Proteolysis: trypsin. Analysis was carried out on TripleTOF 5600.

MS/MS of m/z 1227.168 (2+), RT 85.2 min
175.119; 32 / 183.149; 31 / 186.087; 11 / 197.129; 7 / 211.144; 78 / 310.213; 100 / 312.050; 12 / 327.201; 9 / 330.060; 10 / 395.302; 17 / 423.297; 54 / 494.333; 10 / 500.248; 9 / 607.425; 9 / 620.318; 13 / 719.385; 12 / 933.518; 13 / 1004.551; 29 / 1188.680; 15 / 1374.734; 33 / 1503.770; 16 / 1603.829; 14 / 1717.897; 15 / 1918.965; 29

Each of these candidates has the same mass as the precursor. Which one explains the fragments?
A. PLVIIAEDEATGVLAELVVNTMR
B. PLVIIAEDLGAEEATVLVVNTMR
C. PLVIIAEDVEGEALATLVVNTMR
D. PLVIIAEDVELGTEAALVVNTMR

C: PLVIIAEDVEGEALATLVVNTMR. Per candidate, the matched b and y ions number 8 for A, 8 for B, 13 for C and 10 for D.

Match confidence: confident, 98%
Peak annotations:
y1 +R 175.12
y5 620.32
y6 +V 719.39
y8 +TL 933.52
y9 +A 1004.55
y11 +AL 1188.68
y13 +GE 1374.73
y14 +E 1503.77
y16 +DV 1717.90
b2 +PL 211.14
b3 +V 310.21
b4 +I 423.30
b6 +IA 607.43
a2 183.15
a4 395.30